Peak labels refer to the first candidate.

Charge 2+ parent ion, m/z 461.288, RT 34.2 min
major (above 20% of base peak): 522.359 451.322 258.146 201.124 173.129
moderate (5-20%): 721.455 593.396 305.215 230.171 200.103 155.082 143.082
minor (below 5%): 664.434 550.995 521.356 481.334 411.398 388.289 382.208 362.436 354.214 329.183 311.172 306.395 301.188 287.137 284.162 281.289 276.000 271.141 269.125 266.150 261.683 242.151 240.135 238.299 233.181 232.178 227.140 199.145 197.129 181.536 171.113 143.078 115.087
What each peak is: {"y1": 451.322, "y2": 522.359, "y3": 593.396, "y4": 664.434, "y5": 721.455, "b2": 201.124, "b3": 258.146, "b4": 329.183, "b3-H2O": 240.135, "b4-H2O": 311.172, "b5-H2O": 382.208, "a2": 173.129, "a4": 301.188, "internal-AA-CO": 115.087, "internal-AA": 143.082, "internal-IG": 171.113, "internal-GAA": 200.103, "internal-IGA": 242.151, "internal-GAAA": 271.141, "whole tag": 305.215}
Top candidate: SIGAAAK(tmtpro)
Chance of being right: 98%
PTMs: a TMTpro tag on K7
Elemental formula: C34[13C]7H73N9[15N]2O12
Calculated monoisotopic mass: 920.5616 Da
Intensity explained: 84%
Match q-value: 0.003
Precursor neutral mass: 920.561 Da

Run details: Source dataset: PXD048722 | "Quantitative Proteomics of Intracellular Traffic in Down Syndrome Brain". The sample was taken from Mus musculus. Conditions of this sample: strain: Ts65Dn x B6C3F1 offspring; material: cerebral cortex synaptic fraction; extract: Triton-insoluble synaptic fraction. The proteins were cleaved with trypsin. MS/MS acquired on Orbitrap Fusion.